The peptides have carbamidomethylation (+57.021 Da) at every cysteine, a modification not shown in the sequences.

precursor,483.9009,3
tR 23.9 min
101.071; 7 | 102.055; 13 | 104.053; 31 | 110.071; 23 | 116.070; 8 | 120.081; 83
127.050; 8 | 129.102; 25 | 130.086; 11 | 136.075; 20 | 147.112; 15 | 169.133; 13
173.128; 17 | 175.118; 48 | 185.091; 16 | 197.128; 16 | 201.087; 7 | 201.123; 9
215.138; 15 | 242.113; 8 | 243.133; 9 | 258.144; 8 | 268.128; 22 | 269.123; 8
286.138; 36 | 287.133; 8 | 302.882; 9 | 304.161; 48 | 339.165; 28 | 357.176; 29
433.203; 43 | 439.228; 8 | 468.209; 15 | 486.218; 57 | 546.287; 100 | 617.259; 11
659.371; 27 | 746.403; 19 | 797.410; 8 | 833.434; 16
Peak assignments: 175.118 [y1 +R]; 304.161 [y2 +E]; 433.203 [y3 +E]; 546.287 [y4 +L]; 659.371 [y5 +I]; 746.403 [y6 +S]; 833.434 [y7 +S]; 185.091 [b2 +[Delta:H(2)C(2)]-TG]; 286.138 [b3 +T]; 357.176 [b4 +A]; 486.218 [b5 +E]; 617.259 [b6 +M]; 287.133 [y2-NH3]; 268.128 [b3-H2O]; 339.165 [b4-H2O]; 468.209 [b5-H2O]; 258.144 [a3]; 173.128 [int(SI-CO)]; 201.087 [int(AE)]; 201.123 [int(SI)]; 215.138 [int(LE-CO)]; 243.133 [int(LE)]; 102.055 [immonium E]; 104.053 [immonium M]
Proposed peptides:
- [Delta:H(2)C(2)]-TGTAEMSSILEER [0.90]
Error: -0.6 ppm | Explained intensity: 70% | Neutral mass: 1448.681 Da | Residues the ladder does not order: T1-G2

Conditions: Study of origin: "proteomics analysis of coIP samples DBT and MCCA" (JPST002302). Species sampled: Mus musculus. The sample: genotype: wild type; treatment: IgG control pull-down. Digestion: trypsin. The measurements used Q Exactive as the mass spectrometer and HCD for fragmentation.